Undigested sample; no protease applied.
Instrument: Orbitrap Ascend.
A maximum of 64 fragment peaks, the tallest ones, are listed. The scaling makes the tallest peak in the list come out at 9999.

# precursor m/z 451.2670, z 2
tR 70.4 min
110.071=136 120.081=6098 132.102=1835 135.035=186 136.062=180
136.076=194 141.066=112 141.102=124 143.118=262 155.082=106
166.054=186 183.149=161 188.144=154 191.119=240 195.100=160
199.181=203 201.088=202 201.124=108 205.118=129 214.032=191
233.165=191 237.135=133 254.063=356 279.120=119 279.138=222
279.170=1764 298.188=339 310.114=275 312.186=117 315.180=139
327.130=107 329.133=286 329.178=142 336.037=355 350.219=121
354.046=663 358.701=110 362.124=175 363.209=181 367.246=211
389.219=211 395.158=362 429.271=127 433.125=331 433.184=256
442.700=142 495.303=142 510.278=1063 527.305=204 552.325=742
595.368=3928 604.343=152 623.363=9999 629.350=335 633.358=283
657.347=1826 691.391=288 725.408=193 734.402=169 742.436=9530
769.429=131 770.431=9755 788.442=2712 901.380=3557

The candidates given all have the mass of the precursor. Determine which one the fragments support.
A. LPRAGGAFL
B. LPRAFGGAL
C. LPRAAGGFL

Which one? A, LPRAGGAFL.

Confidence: almost certain, 99%
Annotation: b7 (623.363); b8 (770.431); a8 (742.436); imm. F (120.081); a7 (595.368); y8 (788.442); y1 (132.102); y2 (279.170); int(PRAGGA) (510.278); b6 (552.325); y7 (691.391); y4-H2O (389.219); b3 (367.246); a2 (183.149); b5 (495.303); b3-NH3 (350.219); b7(2+) (312.186)